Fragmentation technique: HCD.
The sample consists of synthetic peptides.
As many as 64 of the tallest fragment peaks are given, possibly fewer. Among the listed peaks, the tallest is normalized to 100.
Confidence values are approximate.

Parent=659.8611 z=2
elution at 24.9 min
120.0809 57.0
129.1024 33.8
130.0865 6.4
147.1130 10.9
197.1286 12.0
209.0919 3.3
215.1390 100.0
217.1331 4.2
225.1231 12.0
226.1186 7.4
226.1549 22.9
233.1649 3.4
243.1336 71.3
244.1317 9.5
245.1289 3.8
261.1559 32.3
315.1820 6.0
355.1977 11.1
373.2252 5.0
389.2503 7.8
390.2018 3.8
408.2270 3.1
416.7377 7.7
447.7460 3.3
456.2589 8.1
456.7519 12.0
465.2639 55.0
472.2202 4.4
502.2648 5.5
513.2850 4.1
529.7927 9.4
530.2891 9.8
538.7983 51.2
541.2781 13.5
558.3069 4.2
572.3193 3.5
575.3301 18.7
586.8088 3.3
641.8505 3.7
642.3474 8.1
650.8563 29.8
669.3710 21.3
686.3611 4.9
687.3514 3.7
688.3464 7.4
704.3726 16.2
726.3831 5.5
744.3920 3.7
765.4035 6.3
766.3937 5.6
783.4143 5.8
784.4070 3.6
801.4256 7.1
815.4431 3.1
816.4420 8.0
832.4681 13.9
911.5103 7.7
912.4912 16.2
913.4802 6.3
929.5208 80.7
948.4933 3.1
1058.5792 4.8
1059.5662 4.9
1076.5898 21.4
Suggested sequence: EIFPKEWKNK - 99%
Chemical formula: C63H95N15O16; Error: -0.4 ppm; Precursor neutral mass: 1317.708 Da
Ion assignments: 147.1130 = y(1), 261.1559 = y(2), 389.2503 = y(3), 575.3301 = y(4), 704.3726 = y(5), 832.4681 = y(6), 416.7377 = y(6)²⁺, 929.5208 = y(7), 465.2639 = y(7)²⁺, 1076.5898 = y(8), 538.7983 = y(8)²⁺, 243.1336 = b(2), 390.2018 = b(3), 744.3920 = b(6), 529.7927 = b(8)²⁺, 586.8088 = b(9)²⁺, 129.1024 = y(1)-H2O, 130.0865 = y(1)-NH3, 244.1317 = y(2)-NH3, 558.3069 = y(4)-NH3, 686.3611 = y(5)-H2O, 687.3514 = y(5)-NH3, 815.4431 = y(6)-NH3, 408.2270 = y(6)-NH3²⁺, 911.5103 = y(7)-H2O, 912.4912 = y(7)-NH3, 456.2589 = y(7)-H2O²⁺, 456.7519 = y(7)-NH3²⁺, 1059.5662 = y(8)-NH3, 530.2891 = y(8)-NH3²⁺, 225.1231 = b(2)-H2O, 726.3831 = b(6)-H2O, 215.1390 = a(2), 650.8563 = prec-H2O²⁺, 217.1331 = internal FP-CO, 226.1549 = internal PK, 245.1289 = internal FP, 315.1820 = internal WK, 355.1977 = internal PKE, 373.2252 = internal FPK, 502.2648 = internal FPKE, 541.2781 = internal PKEW, 572.3193 = internal KEWK, 669.3710 = internal PKEWK, 783.4143 = internal PKEWKN, 120.0809 = imm F